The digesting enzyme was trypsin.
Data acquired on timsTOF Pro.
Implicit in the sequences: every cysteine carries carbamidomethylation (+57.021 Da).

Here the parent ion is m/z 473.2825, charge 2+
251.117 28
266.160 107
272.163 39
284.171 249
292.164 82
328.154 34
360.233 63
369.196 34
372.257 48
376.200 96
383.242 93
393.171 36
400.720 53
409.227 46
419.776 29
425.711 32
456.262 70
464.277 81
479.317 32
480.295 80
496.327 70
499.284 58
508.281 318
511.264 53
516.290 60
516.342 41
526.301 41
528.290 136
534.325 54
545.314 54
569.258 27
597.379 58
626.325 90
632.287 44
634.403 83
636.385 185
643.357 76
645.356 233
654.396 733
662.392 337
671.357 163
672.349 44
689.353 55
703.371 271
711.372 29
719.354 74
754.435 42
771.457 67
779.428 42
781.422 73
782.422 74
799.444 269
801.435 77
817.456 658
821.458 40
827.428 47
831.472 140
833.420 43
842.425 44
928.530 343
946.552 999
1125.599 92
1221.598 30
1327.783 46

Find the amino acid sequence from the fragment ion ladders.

The precursor's neutral mass is 944.550 Da, given m/z 473.2825 and charge 2+.

Here is the y series, read from the C-terminus and starting from water plus a proton (19.018):
y2 284.171: +265.153 = a mass that would fit H + K
y3 383.242: +99.071 = V
y4 496.327: +113.085 = L/I
y5 597.379: +101.052 = T
y6 654.396: +57.017 = G
y7 817.456: +163.060 = Y
Gap between the last y ion and the whole peptide (MH+): 128.10 = K

b fragments, read from the N-terminus, starting with one proton (1.007):
b2 292.164: +291.157 = a mass that would fit K + Y
b(n) 662.392: +370.228 = a gap that this step does not resolve
b(n) 799.444: +137.052 = H
Last b ion to whole peptide (MH+, less water): 128.10 = K

It matches KYGTLVHK, which is 944.544 Da by calculation. These steps cannot tell L from I.

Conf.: 0.99
Ion assignments:
266.160  y2-H2O
272.163  GTL internal
284.171  y2
292.164  b2
383.242  y3
400.720  y7-NH3++
409.227  y7++
464.277  prec-H2O++
496.327  y4
545.314  b5-H2O
597.379  y5
636.385  y6-H2O
645.356  b6-NH3
654.396  y6
662.392  b6
771.457  a7
781.422  b7-H2O
782.422  b7-NH3
799.444  b7
817.456  y7